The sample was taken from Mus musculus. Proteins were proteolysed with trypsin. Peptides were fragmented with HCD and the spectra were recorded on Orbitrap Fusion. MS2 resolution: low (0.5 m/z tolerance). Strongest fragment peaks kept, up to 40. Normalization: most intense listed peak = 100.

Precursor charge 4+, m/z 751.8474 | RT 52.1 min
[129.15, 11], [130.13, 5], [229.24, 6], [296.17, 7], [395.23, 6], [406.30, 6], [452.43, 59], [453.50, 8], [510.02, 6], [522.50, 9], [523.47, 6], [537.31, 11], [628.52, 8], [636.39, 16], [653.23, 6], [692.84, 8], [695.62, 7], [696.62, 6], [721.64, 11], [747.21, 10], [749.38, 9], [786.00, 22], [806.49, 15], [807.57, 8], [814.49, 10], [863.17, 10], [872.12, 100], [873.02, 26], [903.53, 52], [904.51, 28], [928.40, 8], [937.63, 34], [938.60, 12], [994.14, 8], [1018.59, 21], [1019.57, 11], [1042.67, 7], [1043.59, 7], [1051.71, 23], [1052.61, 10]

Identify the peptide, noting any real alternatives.
GTHVYRGPEEEEGEGDMLDPGLVMTGTK
Posterior probability: 0.99

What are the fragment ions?
129.15: y1-H2O; 296.17: b3; 395.23: b4; 406.30: y4; 452.43: y9 2+; 510.02: y10 2+; 537.31: y5; 628.52: b11 2+; 636.39: y6; 692.84: b12 2+; 721.64: b13 2+; 749.38: y7; 786.00: b14 2+; 806.49: y8; 807.57: y8 isotope; 814.49: b15 2+; 863.17: b16-H2O 2+; 872.12: b16 2+; 903.53: y9; 904.51: y9 isotope; 928.40: b17-H2O 2+; 937.63: b17 2+; 994.14: b18 2+; 1018.59: y10; 1019.57: y10 isotope; 1042.67: b19-H2O 2+; 1051.71: b19 2+

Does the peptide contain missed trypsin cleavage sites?
Cleavage was missed after R6, for a total of 1.